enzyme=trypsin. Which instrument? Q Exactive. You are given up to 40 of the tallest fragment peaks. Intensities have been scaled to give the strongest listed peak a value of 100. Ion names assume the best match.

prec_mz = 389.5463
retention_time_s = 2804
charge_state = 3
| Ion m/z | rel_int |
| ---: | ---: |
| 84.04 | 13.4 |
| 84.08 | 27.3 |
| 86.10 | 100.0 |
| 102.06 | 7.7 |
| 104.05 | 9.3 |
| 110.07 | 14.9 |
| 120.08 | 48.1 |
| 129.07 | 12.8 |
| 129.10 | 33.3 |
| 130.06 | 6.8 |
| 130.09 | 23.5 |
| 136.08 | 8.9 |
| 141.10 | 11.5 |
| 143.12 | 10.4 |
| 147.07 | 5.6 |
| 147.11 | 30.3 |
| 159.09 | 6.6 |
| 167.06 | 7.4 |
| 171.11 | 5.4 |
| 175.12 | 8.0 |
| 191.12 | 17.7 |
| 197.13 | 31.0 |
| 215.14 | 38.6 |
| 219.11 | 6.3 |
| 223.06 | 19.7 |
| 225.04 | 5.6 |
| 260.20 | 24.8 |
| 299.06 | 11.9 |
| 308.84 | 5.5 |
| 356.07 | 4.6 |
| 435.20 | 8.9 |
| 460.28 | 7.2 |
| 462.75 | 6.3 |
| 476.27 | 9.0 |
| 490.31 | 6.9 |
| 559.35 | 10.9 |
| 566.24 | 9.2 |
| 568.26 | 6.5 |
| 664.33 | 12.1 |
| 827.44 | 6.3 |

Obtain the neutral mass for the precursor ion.
Neutral mass: 1165.617 Da; formula: (m/z − 1.00728) × 3.

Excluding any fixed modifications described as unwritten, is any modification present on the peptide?
No, none.

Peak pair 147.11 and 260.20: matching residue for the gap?
Delta = 113.09; match: leucine or isoleucine (L/I) (residue mass 113.08).

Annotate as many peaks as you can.
147.11 is y1 +K; 260.20 is y2 +L; 490.31 is y4 +MV; 827.44 is y7 +AEH; 462.75 is y8^2 +P; 308.84 is y8^3; 129.10 is y1-H2O; 130.09 is y1-NH3; 102.06 is a1; 215.14 is a2; 435.20 is int PAEH; 566.24 is int PAEHM; 84.04 is immonium E-H2O; 84.08 is immonium K-NH3; 86.10 is immonium L/I; 104.05 is immonium M; 110.07 is immonium H

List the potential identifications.
EIPAEHMVLK (0.99)